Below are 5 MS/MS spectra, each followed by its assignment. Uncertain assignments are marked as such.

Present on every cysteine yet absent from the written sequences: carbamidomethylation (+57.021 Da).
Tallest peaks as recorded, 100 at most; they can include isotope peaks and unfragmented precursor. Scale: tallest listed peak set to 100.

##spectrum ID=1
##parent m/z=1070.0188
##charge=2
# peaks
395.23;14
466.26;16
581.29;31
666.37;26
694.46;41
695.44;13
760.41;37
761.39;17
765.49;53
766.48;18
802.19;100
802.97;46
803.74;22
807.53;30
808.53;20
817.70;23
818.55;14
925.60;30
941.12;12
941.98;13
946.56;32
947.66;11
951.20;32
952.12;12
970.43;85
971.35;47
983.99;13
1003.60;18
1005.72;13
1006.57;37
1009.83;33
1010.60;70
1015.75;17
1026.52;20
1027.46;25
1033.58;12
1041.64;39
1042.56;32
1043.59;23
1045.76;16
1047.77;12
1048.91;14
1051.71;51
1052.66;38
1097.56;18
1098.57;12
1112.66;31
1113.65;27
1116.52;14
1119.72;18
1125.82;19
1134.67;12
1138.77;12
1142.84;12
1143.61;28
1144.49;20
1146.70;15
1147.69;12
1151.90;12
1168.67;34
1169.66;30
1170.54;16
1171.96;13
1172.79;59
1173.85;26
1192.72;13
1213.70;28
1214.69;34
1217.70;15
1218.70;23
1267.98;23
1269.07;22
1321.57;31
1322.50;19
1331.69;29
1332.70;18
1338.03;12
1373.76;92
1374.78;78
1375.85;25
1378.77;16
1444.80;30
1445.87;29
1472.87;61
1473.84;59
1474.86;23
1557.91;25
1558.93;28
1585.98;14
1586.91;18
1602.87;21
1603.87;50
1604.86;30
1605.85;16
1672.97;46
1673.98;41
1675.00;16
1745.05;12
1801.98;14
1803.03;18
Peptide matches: {"GAAHESLVCTAAYILGEYGR isolated at M+1": 0.99}
Theoretical neutral mass: 2137.0262 Da
Explained intensity: 46%
From protein: Clathrin adaptor alpha/beta/gamma-adaptin appendage Ig-like subdomain domain-containing protein (CHLRE_12g488850v5, A0A2K3D282)
Order not shown by the fragments: G1-A2, A3-H4, G16-E17, Y18-R20
Labelled peaks: 395.23 y3, 581.29 y5, 694.46 y6, 807.53 y7, 1041.64 y9, 1112.66 y10, 1213.70 y11, 1373.76 y12, 1472.87 y13, 1585.98 y14, 1672.97 y15, 1801.98 y16, 1005.72 y18²⁺, 466.26 b5, 666.37 b7, 765.49 b8, 925.60 b9, 1026.52 b10, 1097.56 b11, 1168.67 b12, 1331.69 b13, 1444.80 b14, 1557.91 b15, 1586.91 a16, 970.43 y8 or y17²⁺, 695.44 y6 isotope, 766.48 b8 isotope, 808.53 y7 isotope, 1042.56 y9 isotope, 1098.57 b11 isotope, 1113.65 y10 isotope, 1169.66 b12 isotope, 1332.70 b13 isotope, 1374.78 y12 isotope, 1445.87 b14 isotope, 1473.84 y13 isotope, 1558.93 b15 isotope, 1673.98 y15 isotope, 1803.03 y16 isotope

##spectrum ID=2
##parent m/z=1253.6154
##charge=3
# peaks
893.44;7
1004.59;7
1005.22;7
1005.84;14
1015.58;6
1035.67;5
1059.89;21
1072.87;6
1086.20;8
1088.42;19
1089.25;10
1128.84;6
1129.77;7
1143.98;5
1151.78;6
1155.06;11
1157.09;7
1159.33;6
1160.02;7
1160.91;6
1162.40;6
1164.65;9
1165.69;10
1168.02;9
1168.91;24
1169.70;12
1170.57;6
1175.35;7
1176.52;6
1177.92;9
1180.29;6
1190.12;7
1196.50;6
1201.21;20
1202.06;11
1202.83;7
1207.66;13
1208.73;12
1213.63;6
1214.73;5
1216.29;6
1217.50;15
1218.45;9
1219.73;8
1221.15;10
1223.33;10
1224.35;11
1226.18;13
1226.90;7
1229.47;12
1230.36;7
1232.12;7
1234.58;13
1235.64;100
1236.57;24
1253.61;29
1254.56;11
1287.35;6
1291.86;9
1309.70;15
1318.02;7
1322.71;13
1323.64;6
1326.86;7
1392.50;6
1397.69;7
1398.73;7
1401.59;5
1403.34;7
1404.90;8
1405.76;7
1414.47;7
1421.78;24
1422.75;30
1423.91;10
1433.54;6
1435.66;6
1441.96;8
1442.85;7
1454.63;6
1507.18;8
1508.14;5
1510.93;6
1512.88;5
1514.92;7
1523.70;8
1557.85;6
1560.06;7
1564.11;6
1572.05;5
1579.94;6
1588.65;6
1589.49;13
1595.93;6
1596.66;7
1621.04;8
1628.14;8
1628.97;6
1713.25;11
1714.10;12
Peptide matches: {"TNQVGVLYFNDAVPLAALTEEGGTMEAADFLNAWK isolated at M+3": 0.50, "TNQVGVLYFN[Deamidated]DAVPLAALTEEGGTMEAADFLNAWK isolated at M+2": 0.05}
Either deamidation, or the instrument picked a heavier isotope.
Labelled peaks (top candidate): 893.44 y7, 1035.67 y9, 1164.65 y10, 1168.02 y22²⁺, 1217.50 y23²⁺, 1322.71 b12, 1421.78 b13, 1234.58 b11-NH3, 1323.64 b12 isotope

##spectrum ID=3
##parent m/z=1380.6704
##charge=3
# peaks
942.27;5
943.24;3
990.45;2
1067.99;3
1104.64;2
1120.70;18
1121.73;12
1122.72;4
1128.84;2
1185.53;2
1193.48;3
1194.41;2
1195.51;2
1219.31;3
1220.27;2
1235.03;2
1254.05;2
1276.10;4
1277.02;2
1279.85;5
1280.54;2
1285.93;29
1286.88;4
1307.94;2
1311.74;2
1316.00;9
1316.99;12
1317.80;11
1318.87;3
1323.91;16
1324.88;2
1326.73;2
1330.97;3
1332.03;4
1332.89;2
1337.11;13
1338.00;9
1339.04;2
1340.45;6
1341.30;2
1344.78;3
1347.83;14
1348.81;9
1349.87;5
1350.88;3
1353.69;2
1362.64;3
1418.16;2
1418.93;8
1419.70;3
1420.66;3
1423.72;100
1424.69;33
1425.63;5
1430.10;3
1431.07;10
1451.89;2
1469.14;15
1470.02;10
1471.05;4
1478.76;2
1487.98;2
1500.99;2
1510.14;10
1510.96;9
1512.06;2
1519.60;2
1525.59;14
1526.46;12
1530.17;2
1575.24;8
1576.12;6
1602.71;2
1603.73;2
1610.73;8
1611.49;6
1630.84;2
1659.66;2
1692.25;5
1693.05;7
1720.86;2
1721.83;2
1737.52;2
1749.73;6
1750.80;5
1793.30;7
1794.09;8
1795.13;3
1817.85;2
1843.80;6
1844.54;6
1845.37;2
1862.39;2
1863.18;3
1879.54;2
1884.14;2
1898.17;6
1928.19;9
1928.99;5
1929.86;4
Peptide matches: {"AVNPATSDYAVITGVEIHN[Deamidated]WAAHLEEGGDPSMEFIAPTK isolated at M+1": 0.90}
Theoretical neutral mass: 4137.9630 Da
Explained intensity: 41%
From protein: Low-CO2 inducible protein LCIC (LciC, Q75NZ1)
Order not shown by the fragments: A1-V2, P4-T6, S7-Y9, G14-E16, I17-G27, G28-D29, P30-I35, A36-K39
Labelled peaks: 1120.70 y10, 1276.10 y23²⁺, 1418.93 y26²⁺, 1469.14 y27²⁺, 1525.59 y28²⁺, 1575.24 y29²⁺, 1610.73 y30²⁺, 1793.30 y33²⁺, 1928.19 y36²⁺, 1285.93 y36³⁺, 1323.91 y37³⁺, 990.45 b10, 1423.72 b27²⁺, 1510.14 b29²⁺, 1862.39 b35²⁺, 1121.73 y10 isotope

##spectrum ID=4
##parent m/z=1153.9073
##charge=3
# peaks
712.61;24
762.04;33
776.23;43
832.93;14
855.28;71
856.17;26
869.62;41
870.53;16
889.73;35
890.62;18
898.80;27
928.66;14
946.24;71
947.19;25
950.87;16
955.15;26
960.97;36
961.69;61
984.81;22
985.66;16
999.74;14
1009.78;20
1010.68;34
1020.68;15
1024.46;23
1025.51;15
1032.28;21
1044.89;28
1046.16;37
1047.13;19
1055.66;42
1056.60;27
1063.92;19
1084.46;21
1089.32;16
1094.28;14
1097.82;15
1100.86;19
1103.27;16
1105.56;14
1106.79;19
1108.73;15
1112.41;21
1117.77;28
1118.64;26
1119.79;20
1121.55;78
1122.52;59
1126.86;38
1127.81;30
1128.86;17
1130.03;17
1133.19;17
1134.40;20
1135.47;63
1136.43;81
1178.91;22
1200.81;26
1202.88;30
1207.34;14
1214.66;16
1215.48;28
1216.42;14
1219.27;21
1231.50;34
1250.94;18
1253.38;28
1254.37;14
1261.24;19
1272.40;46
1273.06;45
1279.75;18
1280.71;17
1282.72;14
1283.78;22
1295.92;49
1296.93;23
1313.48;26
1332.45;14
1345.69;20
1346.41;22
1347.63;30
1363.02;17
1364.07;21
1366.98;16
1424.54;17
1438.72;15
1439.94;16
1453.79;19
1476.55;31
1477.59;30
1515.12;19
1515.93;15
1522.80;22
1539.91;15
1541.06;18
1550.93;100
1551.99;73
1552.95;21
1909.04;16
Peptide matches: {"HGDFATGHEDGSVLVWSLPGLEVGEPNVEAALR isolated at M+1": 0.90}
Theoretical neutral mass: 3457.6902 Da
Explained intensity: 33%
From protein: V-SNARE coiled-coil homology domain-containing protein (CHLRE_12g558250v5, A0A2K3D5P0)
Order not shown by the fragments: H1-L14, E22-V23, P26-E29, A30-R33
Labelled peaks: 869.62 y8, 1055.66 y10, 1283.78 y12, 1453.79 y14, 1550.93 y15, 776.23 y15²⁺, 832.93 y16²⁺, 712.61 b14²⁺, 1522.80 b15, 762.04 b15²⁺, 855.28 b16²⁺, 898.80 b17²⁺, 1909.04 b18, 955.15 b18²⁺, 1032.28 b20²⁺, 1202.88 b23²⁺, 1231.50 b24²⁺, 1295.92 b25²⁺, 1010.68 b29³⁺, 889.73 b17-H2O²⁺, 946.24 b18-H2O²⁺, 870.53 y8 isotope, 1056.60 y10 isotope, 1551.99 y15 isotope

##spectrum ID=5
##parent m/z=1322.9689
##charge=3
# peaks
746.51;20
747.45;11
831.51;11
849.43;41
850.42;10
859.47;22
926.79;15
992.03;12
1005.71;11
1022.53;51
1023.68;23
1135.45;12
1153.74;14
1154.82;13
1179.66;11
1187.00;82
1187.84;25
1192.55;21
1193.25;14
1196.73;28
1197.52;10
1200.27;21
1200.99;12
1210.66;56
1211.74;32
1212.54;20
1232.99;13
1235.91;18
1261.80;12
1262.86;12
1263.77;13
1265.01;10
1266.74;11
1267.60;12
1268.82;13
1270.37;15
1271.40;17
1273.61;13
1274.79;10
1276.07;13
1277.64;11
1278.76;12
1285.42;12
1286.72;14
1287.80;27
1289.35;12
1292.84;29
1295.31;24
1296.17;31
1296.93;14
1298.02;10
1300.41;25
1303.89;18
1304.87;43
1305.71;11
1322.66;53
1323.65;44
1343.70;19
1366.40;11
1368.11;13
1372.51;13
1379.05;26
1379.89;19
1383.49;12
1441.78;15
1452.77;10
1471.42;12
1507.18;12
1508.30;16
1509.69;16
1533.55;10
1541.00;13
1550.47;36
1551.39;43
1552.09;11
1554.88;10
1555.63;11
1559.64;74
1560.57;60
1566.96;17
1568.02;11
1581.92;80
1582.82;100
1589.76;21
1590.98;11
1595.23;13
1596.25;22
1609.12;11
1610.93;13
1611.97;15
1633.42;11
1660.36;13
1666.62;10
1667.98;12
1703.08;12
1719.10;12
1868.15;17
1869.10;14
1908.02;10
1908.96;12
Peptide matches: {"IVSDFMGVPLTEMSYAELMWVDQLGMYINTEVAGR isolated at M+1": 0.85}
Theoretical neutral mass: 3964.8759 Da
Explained intensity: 21%
From protein: Glutamyl-tRNA reductase binding protein (GluTRBP, E9N731)
Order not shown by the fragments: I1-F5, M6-V8, P9-M13, S14-L18, M19-L24, G25-M26, T30-R35
Labelled peaks: 746.51 y7, 859.47 y8, 1022.53 y9, 1210.66 y11, 992.03 y17²⁺, 1273.61 y22²⁺, 1559.64 y27²⁺, 1703.08 y30²⁺, 849.43 b8, 1610.93 b28²⁺, 1667.98 b29²⁺, 1192.55 y11-H2O, 747.45 y7 isotope, 850.42 b8 isotope, 1023.68 y9 isotope, 1211.74 y11 isotope

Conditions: Sample: Chlamydomonas reinhardtii. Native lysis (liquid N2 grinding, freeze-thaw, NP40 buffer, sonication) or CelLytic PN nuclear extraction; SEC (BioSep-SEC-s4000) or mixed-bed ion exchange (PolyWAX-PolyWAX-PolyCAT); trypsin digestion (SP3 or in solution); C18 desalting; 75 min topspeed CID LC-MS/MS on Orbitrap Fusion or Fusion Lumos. The sample: run type: fraction series; strain: UTEX 2337 (cell wall-less); material: whole cells; extract: nuclear extract (CelLytic PN kit); method: size exclusion fractionation (BioSep-SEC-s4000), Orbitrap Fusion; fraction: 27. Enzyme: trypsin. Fragment masses are of low resolution, good to about 0.5 m/z.